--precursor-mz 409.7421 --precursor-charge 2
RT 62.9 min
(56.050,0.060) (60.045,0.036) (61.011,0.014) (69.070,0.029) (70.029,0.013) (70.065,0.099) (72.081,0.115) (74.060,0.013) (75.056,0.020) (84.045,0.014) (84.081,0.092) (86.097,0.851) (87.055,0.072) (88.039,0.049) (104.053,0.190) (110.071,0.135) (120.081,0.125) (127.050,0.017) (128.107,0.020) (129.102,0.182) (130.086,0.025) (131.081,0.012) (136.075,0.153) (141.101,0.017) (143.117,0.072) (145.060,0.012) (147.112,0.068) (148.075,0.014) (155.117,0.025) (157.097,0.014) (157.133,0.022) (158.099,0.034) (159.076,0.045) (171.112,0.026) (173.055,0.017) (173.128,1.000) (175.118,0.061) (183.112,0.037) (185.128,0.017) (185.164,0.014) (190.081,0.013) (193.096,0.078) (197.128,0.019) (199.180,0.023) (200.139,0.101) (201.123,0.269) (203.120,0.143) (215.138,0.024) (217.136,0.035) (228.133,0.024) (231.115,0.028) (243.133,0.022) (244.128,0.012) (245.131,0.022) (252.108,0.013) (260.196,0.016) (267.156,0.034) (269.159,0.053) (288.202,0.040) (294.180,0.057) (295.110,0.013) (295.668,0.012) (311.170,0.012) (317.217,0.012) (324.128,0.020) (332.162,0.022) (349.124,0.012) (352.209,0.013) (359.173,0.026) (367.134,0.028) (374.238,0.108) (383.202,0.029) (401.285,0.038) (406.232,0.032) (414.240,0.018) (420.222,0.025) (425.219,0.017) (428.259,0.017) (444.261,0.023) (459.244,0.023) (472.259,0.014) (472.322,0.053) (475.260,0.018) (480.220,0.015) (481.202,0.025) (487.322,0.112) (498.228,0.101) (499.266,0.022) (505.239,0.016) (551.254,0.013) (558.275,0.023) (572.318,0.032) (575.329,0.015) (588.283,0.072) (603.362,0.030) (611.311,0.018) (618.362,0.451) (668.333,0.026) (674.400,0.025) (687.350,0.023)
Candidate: SIMLGGLK
Probability: 99%
Next best: none
Modified residues: none | Calculated mass: 817.4732 Da | Mass error: -4.3 ppm | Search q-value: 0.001 | Source protein: glutamine--fructose-6-phosphate transaminase (isomerizing) (CNAG_01164, J9VNJ0) | Taxon: Cryptococcus neoformans | Measured neutral mass: 817.470 Da | Order not shown by the fragments: S1-I2
Peak assignments: y1 147.11, y2 260.20, y3 317.22, y4 374.24, y5 487.32, y6 618.36, b2 201.12, b3 332.16, y1-H2O 129.10, y1-NH3 130.09, b2-H2O 183.11, a1 60.05, a2 173.13, int(LG-CO) 143.12, int(LG) 171.11, int(IM-CO) 217.14, int(LGG) 228.13, int(IM) 245.13, int(MLGG) 359.17, K-NH3 immonium 84.08, L/I immonium 86.10, M immonium 104.05

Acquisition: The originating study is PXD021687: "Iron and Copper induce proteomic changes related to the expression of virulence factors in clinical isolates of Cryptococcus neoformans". Sample species: Cryptococcus neoformans VNI. Conditions of this sample: strain: clinical isolate 2807 (VNI); material: cytoplasmic protein extract of yeast cells; medium: minimal medium. Protease used: trypsin. Data were collected on Q Exactive HF.